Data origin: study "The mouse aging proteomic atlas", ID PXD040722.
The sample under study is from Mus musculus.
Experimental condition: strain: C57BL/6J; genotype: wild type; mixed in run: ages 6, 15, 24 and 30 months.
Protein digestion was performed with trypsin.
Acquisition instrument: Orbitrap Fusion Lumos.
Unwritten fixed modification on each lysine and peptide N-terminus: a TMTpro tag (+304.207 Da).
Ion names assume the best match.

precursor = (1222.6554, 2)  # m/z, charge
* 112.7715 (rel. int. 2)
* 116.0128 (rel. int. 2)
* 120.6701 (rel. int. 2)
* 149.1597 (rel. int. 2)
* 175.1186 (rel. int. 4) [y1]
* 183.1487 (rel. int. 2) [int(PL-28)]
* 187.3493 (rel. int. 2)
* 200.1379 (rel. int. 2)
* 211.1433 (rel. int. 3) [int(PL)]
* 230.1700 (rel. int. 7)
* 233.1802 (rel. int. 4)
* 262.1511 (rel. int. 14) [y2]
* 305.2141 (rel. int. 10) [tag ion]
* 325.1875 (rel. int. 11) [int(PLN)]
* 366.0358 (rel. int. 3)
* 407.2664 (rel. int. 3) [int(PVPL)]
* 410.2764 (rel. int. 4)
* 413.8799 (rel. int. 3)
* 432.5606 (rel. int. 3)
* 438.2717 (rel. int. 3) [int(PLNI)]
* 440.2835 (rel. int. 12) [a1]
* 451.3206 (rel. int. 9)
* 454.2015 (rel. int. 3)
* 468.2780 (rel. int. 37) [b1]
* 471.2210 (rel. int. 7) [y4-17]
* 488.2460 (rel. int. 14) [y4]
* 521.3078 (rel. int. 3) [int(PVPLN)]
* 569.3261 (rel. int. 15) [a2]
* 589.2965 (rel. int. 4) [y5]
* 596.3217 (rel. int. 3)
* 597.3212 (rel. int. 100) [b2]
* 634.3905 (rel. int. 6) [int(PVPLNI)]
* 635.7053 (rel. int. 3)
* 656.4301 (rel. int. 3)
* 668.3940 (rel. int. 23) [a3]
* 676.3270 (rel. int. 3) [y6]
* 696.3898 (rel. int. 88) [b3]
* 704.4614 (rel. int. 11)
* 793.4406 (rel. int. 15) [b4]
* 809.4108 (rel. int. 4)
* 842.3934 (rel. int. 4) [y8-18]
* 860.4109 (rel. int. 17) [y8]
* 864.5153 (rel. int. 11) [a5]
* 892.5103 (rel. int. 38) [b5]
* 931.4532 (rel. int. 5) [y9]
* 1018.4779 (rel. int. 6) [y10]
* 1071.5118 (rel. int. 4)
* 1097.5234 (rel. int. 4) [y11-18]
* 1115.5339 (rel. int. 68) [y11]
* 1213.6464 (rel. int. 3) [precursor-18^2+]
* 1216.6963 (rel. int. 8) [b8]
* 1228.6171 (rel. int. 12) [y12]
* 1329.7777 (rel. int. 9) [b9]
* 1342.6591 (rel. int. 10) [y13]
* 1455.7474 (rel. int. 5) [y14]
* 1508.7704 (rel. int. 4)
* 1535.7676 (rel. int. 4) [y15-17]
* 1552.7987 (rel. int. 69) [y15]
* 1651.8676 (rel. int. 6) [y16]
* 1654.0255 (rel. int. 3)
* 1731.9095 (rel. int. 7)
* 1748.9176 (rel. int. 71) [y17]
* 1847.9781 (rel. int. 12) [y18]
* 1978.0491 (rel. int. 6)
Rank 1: YEVPVPLNIPSAPSSTPESR - very high
Modifications: only the fixed ones; Theoretical neutral mass: 2443.2919 Da; Share of listed intensity explained: 89%; Bond coverage: 17 of 19; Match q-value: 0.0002; Protein match: Sucrase-isomaltase, intestinal (Mgam, A0A571BF69); Taxon: Mus musculus; Measured neutral mass: 2443.296 Da